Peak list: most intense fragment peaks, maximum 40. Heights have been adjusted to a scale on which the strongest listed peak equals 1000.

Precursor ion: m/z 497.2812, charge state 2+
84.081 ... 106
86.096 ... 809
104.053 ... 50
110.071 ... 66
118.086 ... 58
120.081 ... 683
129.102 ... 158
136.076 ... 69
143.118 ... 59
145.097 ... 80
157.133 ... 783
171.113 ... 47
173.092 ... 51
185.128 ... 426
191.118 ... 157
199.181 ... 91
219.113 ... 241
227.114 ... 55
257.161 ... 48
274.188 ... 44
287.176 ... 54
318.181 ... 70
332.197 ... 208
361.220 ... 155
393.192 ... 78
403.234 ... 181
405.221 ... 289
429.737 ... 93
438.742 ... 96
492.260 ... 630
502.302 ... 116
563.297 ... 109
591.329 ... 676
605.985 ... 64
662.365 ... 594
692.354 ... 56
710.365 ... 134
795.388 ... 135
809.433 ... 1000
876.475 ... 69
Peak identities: 86.10 imm(L/I), 104.05 imm(M), 118.09 y1, 120.08 imm(F), 143.12 int. AV-CO, 157.13 a2, 171.11 int. AV, 185.13 b2, 191.12 int. FA-CO, 219.11 int. FA, 257.16 y2-NH3, 274.19 y2, 318.18 int. FAV, 332.20 b3, 361.22 y3, 403.23 b4, 405.22 y7++, 429.74 b8-H2O++, 438.74 b8++, 492.26 y4, 502.30 b5, 591.33 y5, 662.37 y6, 809.43 y7, 876.48 b8
Proposed sequence: AIFAVMSRV (confidence 0.99)
Elemental formula: C45H76N12O11S
Calculated mass: 992.5477 Da
Error: +0.1 ppm
From protein: Translation initiation factor eIF2B subunit beta (EIF2B2, P49770)
Location: 221-229
Taxon: Homo sapiens

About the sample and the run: Organism of origin: Homo sapiens. Sample details: run type: fraction series; strain: SK-N-MC expressing HLA-A*02:01; material: cells; health: Ewing sarcoma; treatment: interferon gamma; dose: 100 IU/mL; time: 24 h; extract: HLA class I peptides (bb7.2 immunoprecipitation); fraction: 7. Undigested sample; no protease applied. Setup: Orbitrap Fusion, HCD.